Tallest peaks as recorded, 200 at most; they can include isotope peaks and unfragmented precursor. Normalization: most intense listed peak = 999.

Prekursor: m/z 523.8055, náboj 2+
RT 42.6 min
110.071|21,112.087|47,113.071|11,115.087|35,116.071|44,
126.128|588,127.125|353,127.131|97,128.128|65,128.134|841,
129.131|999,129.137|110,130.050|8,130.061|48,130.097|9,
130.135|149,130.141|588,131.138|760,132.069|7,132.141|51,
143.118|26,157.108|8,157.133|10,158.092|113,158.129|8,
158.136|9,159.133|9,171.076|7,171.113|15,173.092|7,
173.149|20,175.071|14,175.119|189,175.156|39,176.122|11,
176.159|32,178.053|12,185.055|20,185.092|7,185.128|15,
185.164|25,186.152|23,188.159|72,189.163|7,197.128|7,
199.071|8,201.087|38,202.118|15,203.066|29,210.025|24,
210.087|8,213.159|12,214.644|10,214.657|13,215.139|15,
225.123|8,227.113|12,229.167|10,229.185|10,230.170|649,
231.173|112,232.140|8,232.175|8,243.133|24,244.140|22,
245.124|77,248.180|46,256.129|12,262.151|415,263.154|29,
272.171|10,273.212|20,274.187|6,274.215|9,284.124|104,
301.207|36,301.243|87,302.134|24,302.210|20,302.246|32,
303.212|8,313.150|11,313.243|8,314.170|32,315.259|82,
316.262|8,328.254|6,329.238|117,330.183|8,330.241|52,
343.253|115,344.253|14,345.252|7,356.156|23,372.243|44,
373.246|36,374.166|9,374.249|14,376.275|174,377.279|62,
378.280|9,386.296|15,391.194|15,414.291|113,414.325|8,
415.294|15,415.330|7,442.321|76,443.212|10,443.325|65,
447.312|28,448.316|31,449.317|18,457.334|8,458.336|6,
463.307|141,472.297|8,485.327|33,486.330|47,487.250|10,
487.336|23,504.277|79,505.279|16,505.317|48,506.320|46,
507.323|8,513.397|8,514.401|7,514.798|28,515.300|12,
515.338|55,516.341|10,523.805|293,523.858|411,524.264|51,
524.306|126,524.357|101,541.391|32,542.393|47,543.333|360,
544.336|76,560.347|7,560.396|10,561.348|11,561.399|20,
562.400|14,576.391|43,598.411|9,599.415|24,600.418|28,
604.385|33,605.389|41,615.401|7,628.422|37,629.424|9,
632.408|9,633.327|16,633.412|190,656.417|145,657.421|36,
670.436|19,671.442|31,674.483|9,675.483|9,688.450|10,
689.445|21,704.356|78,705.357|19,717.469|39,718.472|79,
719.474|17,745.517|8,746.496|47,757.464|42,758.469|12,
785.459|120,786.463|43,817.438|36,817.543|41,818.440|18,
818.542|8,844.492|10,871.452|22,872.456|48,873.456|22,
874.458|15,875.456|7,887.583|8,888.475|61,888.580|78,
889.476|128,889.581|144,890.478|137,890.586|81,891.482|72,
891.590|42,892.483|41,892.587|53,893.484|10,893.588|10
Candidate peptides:
#1 [TMT6plex]-LAELESR - 0.95
PTMs: a TMT 6/10/11-plex tag on the N-terminus
Formula: C42[13C]4H80N11[15N]O15
Error: -0.6 ppm
Cleavages seen: 6 of 6
Precursor neutral mass: 1045.596 Da
Matched peaks: 129.131 reporter ion, 128.134 reporter ion, 131.138 reporter ion, 230.170 intact tag, 130.141 reporter ion, 126.128 reporter ion, 262.151 y2, 543.333 b3, 127.125 reporter ion, 523.805 p(2+), 175.119 y1, 130.135 reporter ion, 656.417 b4, 524.306 p(2+) 13C, 785.459 b5, 343.253 b1, 158.092 y1-NH3, 414.291 b2, 231.173 intact tag 13C, 129.137 reporter ion, 127.131 reporter ion, 315.259 a1, 504.277 y4, 704.356 y6, 245.124 y2-NH3, 544.336 b3 13C, 128.128 reporter ion, 515.338 a3, 132.141 reporter ion 13C, 112.087 R-NH3 immonium, 786.463 b5 13C, 757.464 a5, 628.422 a4, 657.421 b4 13C, 314.170 int AEL, 263.154 y2 13C, 514.798 p-H2O(2+), 244.140 y2-H2O, 705.357 y6 13C, 505.279 y4 13C, 386.296 a2, 415.294 b2 13C, 391.194 y3, 344.253 b1 13C, 758.469 a5 13C, 515.300 p-H2O(2+) 13C, 176.122 y1 13C, 516.341 a3 13C, 487.250 y4-NH3, 443.212 int AELE, 629.424 a4 13C, 374.166 y3-NH3, 316.262 a1 13C, 232.175 intact tag 13C2, 157.108 y1-H2O

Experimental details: Cleavage enzyme: trypsin.